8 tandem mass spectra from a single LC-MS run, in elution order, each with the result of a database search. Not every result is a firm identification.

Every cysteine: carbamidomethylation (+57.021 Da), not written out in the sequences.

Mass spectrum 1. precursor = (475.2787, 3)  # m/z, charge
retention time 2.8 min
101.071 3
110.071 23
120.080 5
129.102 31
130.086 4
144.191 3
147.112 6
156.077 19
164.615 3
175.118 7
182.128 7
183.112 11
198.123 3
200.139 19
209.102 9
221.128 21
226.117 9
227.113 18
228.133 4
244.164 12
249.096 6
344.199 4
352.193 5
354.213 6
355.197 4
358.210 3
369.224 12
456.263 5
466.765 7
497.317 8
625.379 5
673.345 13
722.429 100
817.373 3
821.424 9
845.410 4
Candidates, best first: unknown

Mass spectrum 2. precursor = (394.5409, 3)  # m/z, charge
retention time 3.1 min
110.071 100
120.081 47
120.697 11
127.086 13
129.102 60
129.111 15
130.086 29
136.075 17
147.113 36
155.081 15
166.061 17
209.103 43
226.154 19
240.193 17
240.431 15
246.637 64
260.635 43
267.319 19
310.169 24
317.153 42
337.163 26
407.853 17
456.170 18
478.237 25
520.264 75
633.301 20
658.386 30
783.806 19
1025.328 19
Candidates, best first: no confident match

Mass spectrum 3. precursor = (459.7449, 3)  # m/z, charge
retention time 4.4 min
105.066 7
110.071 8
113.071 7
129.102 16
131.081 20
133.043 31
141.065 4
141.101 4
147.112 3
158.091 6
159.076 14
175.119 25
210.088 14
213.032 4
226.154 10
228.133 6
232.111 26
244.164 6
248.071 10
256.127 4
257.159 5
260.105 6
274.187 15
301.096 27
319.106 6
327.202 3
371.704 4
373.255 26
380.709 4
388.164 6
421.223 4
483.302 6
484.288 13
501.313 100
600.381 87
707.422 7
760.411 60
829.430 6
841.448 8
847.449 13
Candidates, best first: not identified

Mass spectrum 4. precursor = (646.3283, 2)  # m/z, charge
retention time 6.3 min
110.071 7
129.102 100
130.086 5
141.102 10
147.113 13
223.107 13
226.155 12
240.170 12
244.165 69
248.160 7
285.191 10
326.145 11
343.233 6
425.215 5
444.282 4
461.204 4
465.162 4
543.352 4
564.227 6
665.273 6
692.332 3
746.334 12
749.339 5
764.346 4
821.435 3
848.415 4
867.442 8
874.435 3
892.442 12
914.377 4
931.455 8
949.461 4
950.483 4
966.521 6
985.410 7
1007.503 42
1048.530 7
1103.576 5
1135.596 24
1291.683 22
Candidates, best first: no reliable match

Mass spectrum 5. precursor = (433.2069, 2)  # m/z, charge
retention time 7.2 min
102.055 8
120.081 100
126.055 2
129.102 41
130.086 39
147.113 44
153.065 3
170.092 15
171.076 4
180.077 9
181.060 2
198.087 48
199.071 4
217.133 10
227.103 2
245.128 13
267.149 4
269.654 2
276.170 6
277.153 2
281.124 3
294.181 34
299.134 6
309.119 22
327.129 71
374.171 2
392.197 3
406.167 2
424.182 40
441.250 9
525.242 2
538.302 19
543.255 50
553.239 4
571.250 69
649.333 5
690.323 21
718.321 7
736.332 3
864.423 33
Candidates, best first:
#1 (-17.03)-QSEPFFK (confidence 90%)
Mods: cyclisation to pyroglutamate on the N-terminus | Formula: C42H56N8O12 | Backbone bonds with an ion: 5 of 6 | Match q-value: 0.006
What each peak is: y1 (147.113), y2 (294.181), y3 (441.250), y4 (538.302), y4²⁺ (269.654), b2 (199.071), y1-H2O (129.102), y1-NH3 (130.086), y2-H2O (276.170), y2-NH3 (277.153), y5-H2O (649.333), b2-H2O (181.060), a2 (171.076), internal-EPF (374.171), internal-PFF (392.197), imm. E (102.055), imm. F (120.081)

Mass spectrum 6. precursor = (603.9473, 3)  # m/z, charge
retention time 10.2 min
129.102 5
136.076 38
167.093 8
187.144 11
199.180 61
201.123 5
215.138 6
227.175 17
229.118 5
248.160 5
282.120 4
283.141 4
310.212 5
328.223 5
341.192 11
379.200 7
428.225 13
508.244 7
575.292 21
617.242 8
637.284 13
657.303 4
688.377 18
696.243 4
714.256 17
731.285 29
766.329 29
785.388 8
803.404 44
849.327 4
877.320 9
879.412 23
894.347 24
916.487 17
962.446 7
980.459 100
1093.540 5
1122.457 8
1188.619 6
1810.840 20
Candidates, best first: unassigned

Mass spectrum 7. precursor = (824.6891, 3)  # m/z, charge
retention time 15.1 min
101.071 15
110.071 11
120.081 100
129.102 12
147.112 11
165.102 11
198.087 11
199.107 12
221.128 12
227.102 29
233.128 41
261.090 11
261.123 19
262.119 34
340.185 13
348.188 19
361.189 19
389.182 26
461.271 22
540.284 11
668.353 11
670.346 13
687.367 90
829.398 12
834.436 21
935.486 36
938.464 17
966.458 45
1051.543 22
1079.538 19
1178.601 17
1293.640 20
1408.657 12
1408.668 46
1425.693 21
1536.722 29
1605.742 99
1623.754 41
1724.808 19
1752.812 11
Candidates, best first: no peptide assigned

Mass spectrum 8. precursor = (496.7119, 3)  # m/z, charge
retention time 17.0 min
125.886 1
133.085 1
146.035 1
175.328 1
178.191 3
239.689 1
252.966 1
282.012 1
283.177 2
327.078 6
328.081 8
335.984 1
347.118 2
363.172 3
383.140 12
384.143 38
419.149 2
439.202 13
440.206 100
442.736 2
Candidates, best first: no reliable match

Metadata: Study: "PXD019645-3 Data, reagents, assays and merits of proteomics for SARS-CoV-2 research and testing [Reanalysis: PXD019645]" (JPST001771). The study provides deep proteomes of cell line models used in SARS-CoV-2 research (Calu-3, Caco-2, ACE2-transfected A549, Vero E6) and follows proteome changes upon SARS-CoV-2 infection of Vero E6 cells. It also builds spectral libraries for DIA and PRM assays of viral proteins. Sample conditions: material: cells. Cleaved with trypsin. Tandem mass spectra were obtained on Orbitrap Fusion Lumos.